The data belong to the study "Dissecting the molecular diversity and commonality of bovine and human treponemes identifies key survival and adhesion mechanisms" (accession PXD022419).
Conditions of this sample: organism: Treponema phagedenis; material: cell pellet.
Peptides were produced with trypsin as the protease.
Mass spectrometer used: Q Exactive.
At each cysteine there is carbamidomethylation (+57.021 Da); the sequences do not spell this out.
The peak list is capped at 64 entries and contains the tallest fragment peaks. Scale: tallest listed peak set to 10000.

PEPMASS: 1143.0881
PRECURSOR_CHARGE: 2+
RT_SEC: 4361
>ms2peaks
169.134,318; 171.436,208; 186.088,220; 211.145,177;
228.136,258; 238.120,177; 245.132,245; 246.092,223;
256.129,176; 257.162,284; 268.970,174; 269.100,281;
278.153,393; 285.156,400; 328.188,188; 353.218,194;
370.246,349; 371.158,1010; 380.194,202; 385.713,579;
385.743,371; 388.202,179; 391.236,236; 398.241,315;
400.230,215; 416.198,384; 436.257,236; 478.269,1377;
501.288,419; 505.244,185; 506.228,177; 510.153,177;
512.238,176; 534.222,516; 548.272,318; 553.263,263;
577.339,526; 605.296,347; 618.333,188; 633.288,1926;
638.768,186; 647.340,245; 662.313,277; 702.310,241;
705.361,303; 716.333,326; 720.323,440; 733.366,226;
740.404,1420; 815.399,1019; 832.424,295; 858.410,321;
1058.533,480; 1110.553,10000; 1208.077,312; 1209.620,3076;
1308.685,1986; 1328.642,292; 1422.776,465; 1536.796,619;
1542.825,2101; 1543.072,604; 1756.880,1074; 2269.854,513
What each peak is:
ion	m/z
y10	1110.553
y11	1209.620
y12	1308.685
internal-PSADYV	633.288
y6	740.404
y4	478.269
y16	1756.880
internal-PSAD	371.158
y14	1536.796
y5	577.339
internal-PSADY	534.222
b11-H2O	1058.533
internal-AGGV	285.156
y2	278.153
b2	245.132
y3	391.236
internal-AGG	186.088
internal-DIV	328.188
internal-PSA-H2O	238.120
internal-PSA	256.129
Peptide matches:
  LMAGGVGYDIVVPSADYVSIMK - 99%
Mods: none
Formula: C103H165N23O31S2
Monoisotopic mass: 2284.1483 Da
Explained intensity: 63%
Bond coverage: 11 of 21
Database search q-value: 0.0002
Protein: ABC transporter, solute-binding protein (FUT82_00675, A0A0B7GUI3)
Measured neutral mass: 2284.162 Da